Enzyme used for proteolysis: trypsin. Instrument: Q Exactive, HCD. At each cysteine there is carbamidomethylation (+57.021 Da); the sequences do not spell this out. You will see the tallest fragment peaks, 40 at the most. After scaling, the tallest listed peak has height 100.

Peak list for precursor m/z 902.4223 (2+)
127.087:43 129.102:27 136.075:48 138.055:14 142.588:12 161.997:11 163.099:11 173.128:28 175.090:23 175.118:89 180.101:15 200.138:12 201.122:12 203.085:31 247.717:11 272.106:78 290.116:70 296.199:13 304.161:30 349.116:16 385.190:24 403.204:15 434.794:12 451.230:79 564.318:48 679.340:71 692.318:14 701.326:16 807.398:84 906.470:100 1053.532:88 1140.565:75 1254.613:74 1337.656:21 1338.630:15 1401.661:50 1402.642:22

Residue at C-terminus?
R = arginine.

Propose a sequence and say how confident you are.
1) AMSIM[+15.9949]NSFVQDIFER (prob. 0.99)

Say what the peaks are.
173.128 (int SI-CO), 175.090 (a2), 175.118 (y1), 201.122 (int SI), 203.085 (b2), 272.106 (b3-H2O), 290.116 (b3), 304.161 (y2), 349.116 (int M[+15.9949]NS), 385.190 (b4-H2O), 403.204 (b4), 451.230 (y3), 564.318 (y4), 679.340 (y5), 692.318 (y11-H2O^2+), 701.326 (y11^2+), 807.398 (y6), 906.470 (y7), 1053.532 (y8), 1140.565 (y9), 1254.613 (y10), 1337.656 (y11-CH4SO), 1401.661 (y11)